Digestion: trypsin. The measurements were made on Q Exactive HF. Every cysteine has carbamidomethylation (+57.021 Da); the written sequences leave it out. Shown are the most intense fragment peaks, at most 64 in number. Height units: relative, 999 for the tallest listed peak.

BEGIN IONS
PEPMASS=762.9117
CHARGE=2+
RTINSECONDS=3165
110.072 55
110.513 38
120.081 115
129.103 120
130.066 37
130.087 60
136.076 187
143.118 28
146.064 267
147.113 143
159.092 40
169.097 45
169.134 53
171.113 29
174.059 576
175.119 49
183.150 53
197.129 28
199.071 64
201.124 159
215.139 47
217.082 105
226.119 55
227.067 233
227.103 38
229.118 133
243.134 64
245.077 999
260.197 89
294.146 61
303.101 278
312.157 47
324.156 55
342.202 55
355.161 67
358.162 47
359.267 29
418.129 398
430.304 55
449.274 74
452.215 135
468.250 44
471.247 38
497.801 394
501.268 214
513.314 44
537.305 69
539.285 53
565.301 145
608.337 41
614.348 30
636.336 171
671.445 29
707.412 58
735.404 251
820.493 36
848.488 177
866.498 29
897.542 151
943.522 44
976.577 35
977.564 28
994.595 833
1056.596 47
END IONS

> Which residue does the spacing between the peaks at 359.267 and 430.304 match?
The match is alanine (A): gap 71.037, residue mass 71.037.

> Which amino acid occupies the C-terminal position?
K = lysine.

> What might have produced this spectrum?
  (+42.01)-MEDLPPEQIAVLK, 99%

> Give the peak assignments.
129.10: y1-18
130.09: y1-17
143.12: int(AV-28)
146.06: a1
147.11: y1
171.11: int(AV)
174.06: b1
201.12: int(DL-28)
217.08: int(ED-28)
227.07: int(ED-18)
227.10: int(PE)
229.12: int(DL)
245.08: int(ED)
260.20: y2
303.10: b2
324.16: int(PPE)
355.16: int(PEQ)
358.16: int(EDL)
359.27: y3
418.13: b3
430.30: y4
449.27: y8^2+
452.22: int(PPEQ)
468.25: int(PEQI)
497.80: y9^2+
539.29: int(PEQIA)
565.30: int(PPEQI)
636.34: int(PPEQIA)
671.45: y6
897.54: y8
976.58: y9-18
977.56: y9-17
994.60: y9

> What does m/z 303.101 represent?
The peak at m/z 303.101 is b2: the first 2 residues (ME), charge 1+.

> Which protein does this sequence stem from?
TnC3 (A0A7D5FNX8, Locusta migratoria), residues 1 to 13.

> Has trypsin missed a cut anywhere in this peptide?
No site was missed.

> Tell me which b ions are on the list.
b1, b2 and b3.